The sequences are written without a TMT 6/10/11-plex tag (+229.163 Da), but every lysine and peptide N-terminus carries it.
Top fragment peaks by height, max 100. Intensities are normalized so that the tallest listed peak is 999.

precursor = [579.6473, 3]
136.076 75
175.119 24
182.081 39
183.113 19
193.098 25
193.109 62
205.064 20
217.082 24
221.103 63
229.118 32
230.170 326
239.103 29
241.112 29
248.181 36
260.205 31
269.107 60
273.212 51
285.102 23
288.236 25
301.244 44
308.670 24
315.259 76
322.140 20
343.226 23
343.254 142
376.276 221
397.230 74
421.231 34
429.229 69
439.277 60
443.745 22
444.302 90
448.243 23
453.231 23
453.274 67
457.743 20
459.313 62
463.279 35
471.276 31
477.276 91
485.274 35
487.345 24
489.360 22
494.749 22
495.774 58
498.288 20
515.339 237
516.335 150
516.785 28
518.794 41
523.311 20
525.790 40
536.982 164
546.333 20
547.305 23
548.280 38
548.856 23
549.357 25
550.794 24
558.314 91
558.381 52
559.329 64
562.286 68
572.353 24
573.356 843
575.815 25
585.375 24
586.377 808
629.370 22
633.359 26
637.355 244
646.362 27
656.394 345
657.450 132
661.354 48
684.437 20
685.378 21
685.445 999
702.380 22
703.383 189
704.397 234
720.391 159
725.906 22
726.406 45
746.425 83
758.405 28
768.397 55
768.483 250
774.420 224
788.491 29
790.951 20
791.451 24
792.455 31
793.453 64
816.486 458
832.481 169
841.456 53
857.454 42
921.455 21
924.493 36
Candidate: ITAAVM[+15.9949]HMGGM[+15.9949]K
Probability correct: 90%
Also possible: ITAAVMHM[+15.9949]GGM[+15.9949]K, probability 10%
The peaks do not settle the modification site.
Modifications: oxidation on M6 and oxidation on M11
Formula: C68[13C]8H131N17[15N]2O20S3
Precursor error: +0.7 ppm
Share of listed intensity explained: 57%
Neutral mass: 1735.920 Da
Ion assignments (first sequence): 685.445 b5 | 573.356 y4-CH4SO | 586.377 b4 | 230.170 intact tag | 768.483 b6-CH4SO | 637.355 y4 | 515.339 b3 | 704.397 y5-CH4SO | 376.276 y1 | 832.481 b6 | 516.335 y3-CH4SO | 343.254 b1 | 657.450 a5 | 558.314 prec-CH4SO+++ | 444.302 b2 | 315.259 a1 | 459.313 y2-CH4SO | 768.397 y5 | 841.456 y6-CH4SO | 558.381 a4 | 485.274 b7++ | 421.231 y6-CH4SO++ | 550.794 b8++ | 487.345 a3 | 453.231 y6++ | 523.311 y2

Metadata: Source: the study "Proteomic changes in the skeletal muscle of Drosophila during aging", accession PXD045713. The sample derives from Drosophila melanogaster. Sample conditions: run type: fraction series; strain: w1118; material: thorax (skeletal muscle), male; mixed conditions: age 1 week and 8 weeks; fraction: 14. For digestion, trypsin was used. The mass spectrometer used was Orbitrap Fusion, with HCD as the fragmentation method.